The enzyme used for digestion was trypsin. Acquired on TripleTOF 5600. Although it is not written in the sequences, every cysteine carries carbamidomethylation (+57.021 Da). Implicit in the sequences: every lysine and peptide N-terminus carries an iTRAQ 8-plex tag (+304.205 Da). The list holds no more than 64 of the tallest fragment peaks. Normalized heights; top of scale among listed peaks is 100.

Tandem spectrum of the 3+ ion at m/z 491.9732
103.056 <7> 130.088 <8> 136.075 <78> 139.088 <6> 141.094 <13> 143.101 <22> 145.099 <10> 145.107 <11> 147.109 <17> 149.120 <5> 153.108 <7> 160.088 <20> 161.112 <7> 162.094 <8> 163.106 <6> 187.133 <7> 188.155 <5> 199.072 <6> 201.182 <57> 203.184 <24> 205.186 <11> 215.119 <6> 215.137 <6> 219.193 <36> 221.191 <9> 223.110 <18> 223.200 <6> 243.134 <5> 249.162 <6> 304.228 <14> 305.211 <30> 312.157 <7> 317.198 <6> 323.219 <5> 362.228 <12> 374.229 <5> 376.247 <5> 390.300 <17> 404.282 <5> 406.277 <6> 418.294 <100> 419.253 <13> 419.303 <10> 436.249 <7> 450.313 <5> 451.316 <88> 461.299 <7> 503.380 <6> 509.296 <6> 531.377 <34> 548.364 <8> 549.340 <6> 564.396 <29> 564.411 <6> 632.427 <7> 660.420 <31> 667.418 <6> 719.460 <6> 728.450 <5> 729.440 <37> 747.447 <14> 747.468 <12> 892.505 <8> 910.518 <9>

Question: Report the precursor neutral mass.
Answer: Taking the proton mass 1.00728 off the m/z and then multiplying by 3 gives 1472.898 Da.

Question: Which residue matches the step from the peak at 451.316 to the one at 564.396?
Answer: The match is leucine or isoleucine (L/I): gap 113.080, residue mass 113.084.

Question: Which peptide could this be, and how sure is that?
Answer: LLESYLK - firm

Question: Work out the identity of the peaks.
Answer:
136.075: immonium Y
215.137: internal-LE-CO
243.134: internal-LE
305.211: tag ion
390.300: a1
418.294: b1
451.316: y1
503.380: a2
531.377: b2
564.396: y2
632.427: a3
660.420: b3
719.460: a4
729.440: b4-H2O
747.447: b4
892.505: b5-H2O
910.518: b5

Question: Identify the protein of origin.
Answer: Cilia- and flagella-associated protein 36 (Cfap36, Q8C6E0), residues 64 to 70.

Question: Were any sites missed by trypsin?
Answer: No missed sites.

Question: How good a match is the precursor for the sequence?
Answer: The error is -5.8 ppm relative to the theoretical m/z of 491.9761.